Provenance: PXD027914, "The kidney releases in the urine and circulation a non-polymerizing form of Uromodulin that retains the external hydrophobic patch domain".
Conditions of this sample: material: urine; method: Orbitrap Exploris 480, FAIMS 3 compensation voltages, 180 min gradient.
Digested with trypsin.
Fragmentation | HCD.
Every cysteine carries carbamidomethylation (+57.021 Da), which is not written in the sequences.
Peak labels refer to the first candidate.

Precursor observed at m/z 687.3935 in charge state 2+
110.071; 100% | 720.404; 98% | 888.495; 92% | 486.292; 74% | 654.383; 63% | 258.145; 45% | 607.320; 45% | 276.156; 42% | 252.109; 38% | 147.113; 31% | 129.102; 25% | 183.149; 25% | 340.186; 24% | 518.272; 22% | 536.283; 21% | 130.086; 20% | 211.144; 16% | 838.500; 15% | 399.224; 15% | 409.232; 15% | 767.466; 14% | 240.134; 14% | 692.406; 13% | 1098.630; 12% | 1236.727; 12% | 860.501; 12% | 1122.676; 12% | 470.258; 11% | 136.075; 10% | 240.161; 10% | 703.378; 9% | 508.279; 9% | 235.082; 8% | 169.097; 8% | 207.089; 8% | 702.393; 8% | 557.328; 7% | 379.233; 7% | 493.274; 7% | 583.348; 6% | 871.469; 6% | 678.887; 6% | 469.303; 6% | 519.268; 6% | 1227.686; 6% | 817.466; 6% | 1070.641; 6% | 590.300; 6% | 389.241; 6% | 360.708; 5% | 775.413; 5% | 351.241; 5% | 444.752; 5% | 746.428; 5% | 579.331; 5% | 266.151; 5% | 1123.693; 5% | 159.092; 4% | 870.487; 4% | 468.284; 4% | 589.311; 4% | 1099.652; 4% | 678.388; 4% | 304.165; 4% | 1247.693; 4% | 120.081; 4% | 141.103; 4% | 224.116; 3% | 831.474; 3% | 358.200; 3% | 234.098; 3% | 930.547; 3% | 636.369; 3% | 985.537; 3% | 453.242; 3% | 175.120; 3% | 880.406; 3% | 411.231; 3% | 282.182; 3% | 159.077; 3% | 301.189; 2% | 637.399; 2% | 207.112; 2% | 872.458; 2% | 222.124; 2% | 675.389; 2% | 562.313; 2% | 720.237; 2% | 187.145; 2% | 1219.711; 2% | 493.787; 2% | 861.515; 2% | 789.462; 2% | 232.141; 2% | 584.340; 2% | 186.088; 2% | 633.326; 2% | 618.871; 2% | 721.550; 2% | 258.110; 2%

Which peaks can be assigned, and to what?
147.113 y1 +K, 276.156 y2 +E, 389.241 y3 +I, 486.292 y4 +P, 930.547 y8, 775.413 b8, 888.495 b9 +L, 444.752 b9^2, 985.537 b10 +P, 493.274 b10^2, 1098.630 b11 +I, 1227.686 b12 +E, 129.102 y1-H2O, 130.086 y1-NH3, 258.145 y2-H2O, 468.284 y4-H2O, 282.182 b3-H2O, 870.487 b9-H2O, 860.501 a9, 1070.641 a11, 678.388 parent-H2O^2, 678.887 parent-NH3^2, 340.186 int(PIE), 110.071 Imm-H

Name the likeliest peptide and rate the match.
LSVSGPHPLPIEK [near certain]